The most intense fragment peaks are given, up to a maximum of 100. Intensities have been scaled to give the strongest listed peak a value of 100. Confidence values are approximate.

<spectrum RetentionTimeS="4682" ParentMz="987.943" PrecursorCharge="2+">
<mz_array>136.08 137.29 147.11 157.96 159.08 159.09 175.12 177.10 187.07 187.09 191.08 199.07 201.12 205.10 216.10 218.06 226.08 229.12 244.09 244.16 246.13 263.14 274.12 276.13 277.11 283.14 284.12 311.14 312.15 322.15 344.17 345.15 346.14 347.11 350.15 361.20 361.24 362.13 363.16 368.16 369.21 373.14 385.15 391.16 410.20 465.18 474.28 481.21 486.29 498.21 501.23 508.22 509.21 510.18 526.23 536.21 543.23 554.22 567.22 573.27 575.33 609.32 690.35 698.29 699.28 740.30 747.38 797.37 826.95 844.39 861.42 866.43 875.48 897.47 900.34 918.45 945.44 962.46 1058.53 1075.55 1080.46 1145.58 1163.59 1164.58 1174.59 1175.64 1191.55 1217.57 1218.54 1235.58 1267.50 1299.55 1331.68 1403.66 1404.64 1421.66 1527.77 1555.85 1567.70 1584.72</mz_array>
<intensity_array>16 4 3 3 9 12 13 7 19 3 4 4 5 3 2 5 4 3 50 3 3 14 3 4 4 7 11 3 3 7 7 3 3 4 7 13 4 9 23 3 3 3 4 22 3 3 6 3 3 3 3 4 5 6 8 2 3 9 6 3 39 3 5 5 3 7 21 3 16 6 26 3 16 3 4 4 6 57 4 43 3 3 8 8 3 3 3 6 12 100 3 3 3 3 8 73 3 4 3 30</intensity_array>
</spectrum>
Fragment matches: y1 +R (175.12), y2 +W (361.20), y3 +L (474.28), y4 +T (575.33), y5 +D (690.35), y6 +G (747.38), y7 +N (861.42), y8 +T (962.46), y9 +L (1075.55), y10 +C(cam) (1235.58), y11 +W (1421.66), y12 +Y (1584.72), b2 +DA (187.07), b3 +G (244.09), b4 +F (391.16), b5 +Y (554.22), b6 +W (740.30), b7 +C(cam) (900.34), y2-NH3 (344.17), y7-NH3 (844.39), y8-NH3 (945.44), y9-NH3 (1058.53), y10-H2O (1217.57), y10-NH3 (1218.54), y11-H2O (1403.66), y11-NH3 (1404.64), y12-NH3 (1567.70), b3-H2O (226.08), b5-H2O (536.21), b11-H2O (1267.50), a2 (159.08), a3 (216.10), a4 (363.16), a5 (526.23), internal GF-CO (177.10), internal GF (205.10), internal C(cam)L-CO (246.13), internal C(cam)L (274.12), internal AGF (276.13), internal FY-CO (283.14), internal FY (311.14), internal YW-CO (322.15), internal YW (350.15), internal GFY (368.16), Imm-Y (136.08), Imm-W (159.09)
Peptide: DAGFYWC(cam)LTNGDTLWR
Confidence in the match: 0.99
Modified residues: carbamidomethylation on C7; Theoretical neutral mass: 1973.8730 Da; Matched intensity: 75%; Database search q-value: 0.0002; Species: Homo sapiens; Neutral mass: 1973.871 Da

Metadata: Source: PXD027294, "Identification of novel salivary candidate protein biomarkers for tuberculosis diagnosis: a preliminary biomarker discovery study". Derived from Homo sapiens. Experimental condition: material: saliva. enzyme=trypsin. Instrument: Q Exactive (fragmentation by HCD).